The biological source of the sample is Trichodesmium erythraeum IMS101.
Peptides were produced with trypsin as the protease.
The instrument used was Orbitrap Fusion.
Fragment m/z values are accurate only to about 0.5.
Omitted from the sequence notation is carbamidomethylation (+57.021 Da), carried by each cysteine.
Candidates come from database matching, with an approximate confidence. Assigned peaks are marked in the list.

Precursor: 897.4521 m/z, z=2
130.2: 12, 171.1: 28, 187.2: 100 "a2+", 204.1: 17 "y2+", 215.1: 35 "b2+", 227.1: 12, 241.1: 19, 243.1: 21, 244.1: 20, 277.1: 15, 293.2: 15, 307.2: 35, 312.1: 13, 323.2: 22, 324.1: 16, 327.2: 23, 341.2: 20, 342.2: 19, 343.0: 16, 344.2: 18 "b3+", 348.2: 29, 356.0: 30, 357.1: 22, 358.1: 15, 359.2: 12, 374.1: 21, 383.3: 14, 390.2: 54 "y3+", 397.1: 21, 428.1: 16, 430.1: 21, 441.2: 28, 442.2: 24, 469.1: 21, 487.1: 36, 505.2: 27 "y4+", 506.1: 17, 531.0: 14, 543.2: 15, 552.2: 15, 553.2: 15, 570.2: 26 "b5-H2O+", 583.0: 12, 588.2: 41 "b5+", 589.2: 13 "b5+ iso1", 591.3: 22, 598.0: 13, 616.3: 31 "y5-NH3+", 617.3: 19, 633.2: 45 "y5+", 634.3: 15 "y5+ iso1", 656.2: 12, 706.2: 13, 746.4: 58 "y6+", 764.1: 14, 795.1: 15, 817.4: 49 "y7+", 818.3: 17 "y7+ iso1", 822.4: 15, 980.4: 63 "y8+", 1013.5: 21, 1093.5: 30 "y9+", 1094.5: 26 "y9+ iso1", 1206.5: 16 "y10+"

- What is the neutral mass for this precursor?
  Applying (m/z − 1.00728) × 2 yields 1792.890 Da.

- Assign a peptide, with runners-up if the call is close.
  {"TIEEDIIYAIQDWGK": "99%"}

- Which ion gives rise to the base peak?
  Identity of m/z 187.2: a2+ - the first 2 residues (TI), charge 1+, minus CO.